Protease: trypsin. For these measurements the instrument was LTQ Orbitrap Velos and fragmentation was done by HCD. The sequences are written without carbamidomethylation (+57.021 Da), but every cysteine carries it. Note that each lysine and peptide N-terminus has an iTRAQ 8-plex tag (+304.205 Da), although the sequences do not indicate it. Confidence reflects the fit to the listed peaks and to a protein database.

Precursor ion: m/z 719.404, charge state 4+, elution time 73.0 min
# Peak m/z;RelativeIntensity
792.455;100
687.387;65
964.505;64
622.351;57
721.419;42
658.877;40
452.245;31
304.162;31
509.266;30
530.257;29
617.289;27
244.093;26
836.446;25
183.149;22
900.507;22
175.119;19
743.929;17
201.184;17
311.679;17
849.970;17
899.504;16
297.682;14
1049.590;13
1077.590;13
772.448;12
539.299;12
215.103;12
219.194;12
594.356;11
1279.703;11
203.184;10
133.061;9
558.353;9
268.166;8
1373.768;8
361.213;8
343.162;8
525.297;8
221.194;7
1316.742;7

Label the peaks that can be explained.
175.119 y1; 304.162 y2; 530.257 y4; 617.289 y5; 1049.590 y6; 525.297 y6++; 1316.742 y9; 658.877 y9++; 1373.768 y10; 687.387 y10++; 743.929 y11++; 792.455 y12++; 849.970 y13++; 899.504 y14++; 452.245 b1; 509.266 b2; 622.351 b3; 721.419 b4; 836.446 b5; 964.505 b6; 1077.590 b7; 558.353 b3-CH4SO; 772.448 b5-CH4SO; 900.507 b6-CH4SO; 594.356 a3; 215.103 internal-VD; 244.093 internal-DQ; 268.166 internal-PLG; 343.162 internal-VDQ

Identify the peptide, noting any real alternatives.
M[Oxidation]GLVDQLVDPLGPGIKSPEER
Match confidence: near certain

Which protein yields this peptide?
Trifunctional enzyme subunit alpha, mitochondrial (Hadha, Q64428, Rattus norvegicus), residues 215 to 235.

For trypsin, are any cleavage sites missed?
n = 1; after K16.